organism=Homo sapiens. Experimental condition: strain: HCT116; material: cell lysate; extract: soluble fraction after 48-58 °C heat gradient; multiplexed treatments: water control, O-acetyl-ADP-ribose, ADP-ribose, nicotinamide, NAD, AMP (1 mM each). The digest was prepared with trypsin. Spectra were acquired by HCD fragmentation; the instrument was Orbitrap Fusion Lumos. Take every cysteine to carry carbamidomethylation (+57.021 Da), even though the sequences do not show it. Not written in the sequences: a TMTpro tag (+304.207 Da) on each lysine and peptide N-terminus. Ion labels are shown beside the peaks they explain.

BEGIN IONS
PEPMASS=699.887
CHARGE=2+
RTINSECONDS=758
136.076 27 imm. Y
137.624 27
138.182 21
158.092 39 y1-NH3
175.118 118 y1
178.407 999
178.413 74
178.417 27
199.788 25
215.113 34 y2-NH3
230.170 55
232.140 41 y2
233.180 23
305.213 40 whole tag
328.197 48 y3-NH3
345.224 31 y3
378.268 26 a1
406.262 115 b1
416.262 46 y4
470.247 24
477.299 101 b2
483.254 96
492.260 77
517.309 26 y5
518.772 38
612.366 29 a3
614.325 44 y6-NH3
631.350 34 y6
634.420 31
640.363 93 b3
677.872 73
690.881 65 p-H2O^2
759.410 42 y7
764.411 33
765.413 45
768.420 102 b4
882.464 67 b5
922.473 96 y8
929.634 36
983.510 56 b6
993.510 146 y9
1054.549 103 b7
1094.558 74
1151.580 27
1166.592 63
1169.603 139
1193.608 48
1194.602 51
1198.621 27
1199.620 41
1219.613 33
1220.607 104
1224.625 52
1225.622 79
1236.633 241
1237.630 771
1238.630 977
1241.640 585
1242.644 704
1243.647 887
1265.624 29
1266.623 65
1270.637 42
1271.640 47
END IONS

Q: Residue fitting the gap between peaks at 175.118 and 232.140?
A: gap=57.022; residue=glycine (G); residue mass=57.021

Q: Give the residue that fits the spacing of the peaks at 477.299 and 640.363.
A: gap=163.064; residue=tyrosine (Y); residue mass=163.063

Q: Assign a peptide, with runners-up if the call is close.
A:
1. TAYQNTALGR, probability 99%

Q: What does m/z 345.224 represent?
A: That's y3 at m/z 345.224, in other words the last 3 residues (LGR), charge 1+.

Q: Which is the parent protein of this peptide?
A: Mitochondrial-processing peptidase subunit beta (PMPCB, O75439), residues 200 to 209.

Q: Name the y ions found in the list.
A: y1, y2, y3, y4, y5, y6, y7, y8 and y9.

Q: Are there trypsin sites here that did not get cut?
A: Zero.